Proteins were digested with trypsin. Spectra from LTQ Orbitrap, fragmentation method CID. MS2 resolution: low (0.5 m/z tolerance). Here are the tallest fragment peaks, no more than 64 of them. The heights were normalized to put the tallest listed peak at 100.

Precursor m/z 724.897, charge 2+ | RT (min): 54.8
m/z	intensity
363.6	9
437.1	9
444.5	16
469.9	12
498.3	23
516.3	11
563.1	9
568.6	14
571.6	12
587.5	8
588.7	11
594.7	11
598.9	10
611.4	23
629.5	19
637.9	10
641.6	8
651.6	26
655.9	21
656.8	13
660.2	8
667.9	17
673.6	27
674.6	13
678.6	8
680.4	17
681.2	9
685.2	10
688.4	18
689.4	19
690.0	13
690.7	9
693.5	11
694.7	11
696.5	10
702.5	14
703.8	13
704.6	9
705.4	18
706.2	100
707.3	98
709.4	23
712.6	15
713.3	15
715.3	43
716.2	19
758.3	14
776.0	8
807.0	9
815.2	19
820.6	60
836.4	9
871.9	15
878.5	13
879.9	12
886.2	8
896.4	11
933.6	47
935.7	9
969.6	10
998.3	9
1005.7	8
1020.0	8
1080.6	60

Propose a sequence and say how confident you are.
APSIFLFNDGLVR (confidence 99%)

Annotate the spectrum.
444.5 [y4] | 498.3 [b5-H2O] | 516.3 [b5] | 629.5 [b6] | 673.6 [y6] | 674.6 [y6 13C] | 820.6 [y7] | 933.6 [y8] | 1005.7 [b9] | 1080.6 [y9]

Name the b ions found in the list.
b5, b6 and b9.

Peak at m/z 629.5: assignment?
The peak at m/z 629.5 is the ion b6, which here means the first 6 residues (APSIFL), charge 1+.

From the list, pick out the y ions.
y4, y6, y7, y8 and y9.